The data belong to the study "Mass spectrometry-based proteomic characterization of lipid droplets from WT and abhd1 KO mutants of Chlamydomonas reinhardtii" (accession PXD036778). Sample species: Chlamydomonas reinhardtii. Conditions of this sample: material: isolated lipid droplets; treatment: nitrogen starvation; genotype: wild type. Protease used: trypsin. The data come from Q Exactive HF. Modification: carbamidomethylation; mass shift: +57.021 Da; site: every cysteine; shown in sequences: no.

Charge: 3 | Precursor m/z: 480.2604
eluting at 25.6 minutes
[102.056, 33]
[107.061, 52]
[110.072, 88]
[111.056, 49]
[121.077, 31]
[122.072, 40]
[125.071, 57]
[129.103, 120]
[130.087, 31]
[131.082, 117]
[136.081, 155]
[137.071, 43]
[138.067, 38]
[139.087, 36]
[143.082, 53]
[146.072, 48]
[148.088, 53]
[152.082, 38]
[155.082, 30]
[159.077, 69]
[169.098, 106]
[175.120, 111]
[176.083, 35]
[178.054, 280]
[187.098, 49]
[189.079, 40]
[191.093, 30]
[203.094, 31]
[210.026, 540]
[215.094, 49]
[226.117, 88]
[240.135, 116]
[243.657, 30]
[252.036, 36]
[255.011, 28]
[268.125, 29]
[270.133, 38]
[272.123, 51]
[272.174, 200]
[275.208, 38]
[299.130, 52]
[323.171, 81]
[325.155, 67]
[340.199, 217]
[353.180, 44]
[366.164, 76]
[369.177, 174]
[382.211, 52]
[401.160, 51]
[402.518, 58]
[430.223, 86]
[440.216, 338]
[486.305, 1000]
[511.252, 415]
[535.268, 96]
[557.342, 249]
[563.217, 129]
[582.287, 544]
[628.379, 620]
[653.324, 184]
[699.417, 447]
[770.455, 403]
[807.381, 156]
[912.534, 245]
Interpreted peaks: immonium E at 102.056 | y1-H2O at 129.103 | y1-NH3 at 130.087 | a2 at 131.082 | b2 at 159.077 | int APA at 240.135 | y4^2+ at 243.657 | int AAE at 272.123 | y2 at 275.208 | int PNK at 340.199 | int PAAE at 369.177 | int PAAEA at 440.216 | y4 at 486.305 | int PAAEAA at 511.252 | y5 at 557.342 | y6 at 628.379 | y7 at 699.417 | y8 at 770.455 | y10 at 912.534
Candidate: SAPAAEAAAAAAPNKK
Match probability: 99%
Modified residues: none | Elemental formula: C61H103N19O21 | Bond coverage: 8 of 15 | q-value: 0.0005 | From protein: dolichyl-diphosphooligosaccharide--protein glycotransferase (CHLRE_07g330100v5, A0A2K3DJV9) | Order taken from the database: S1-A2, P3-E6, P13-N14